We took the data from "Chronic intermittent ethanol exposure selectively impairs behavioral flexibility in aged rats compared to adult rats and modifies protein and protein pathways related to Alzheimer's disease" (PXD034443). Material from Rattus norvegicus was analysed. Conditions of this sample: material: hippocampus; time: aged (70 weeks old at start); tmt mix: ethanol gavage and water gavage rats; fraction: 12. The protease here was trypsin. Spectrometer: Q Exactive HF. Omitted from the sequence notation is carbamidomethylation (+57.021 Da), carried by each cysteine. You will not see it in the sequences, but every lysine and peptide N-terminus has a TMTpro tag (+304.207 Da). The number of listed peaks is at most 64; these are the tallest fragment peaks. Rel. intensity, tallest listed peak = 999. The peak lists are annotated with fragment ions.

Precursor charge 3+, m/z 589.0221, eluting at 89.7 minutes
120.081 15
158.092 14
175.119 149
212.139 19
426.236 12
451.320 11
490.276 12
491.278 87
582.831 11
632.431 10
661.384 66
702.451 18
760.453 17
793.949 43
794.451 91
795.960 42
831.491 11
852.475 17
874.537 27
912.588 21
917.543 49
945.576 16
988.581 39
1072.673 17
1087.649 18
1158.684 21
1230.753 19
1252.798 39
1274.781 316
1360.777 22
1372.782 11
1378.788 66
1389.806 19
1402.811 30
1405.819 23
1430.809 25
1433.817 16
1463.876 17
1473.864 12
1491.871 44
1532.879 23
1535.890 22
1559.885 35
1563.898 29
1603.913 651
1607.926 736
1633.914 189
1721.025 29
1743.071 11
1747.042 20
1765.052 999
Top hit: unidentified
Neutral mass: 1764.044 Da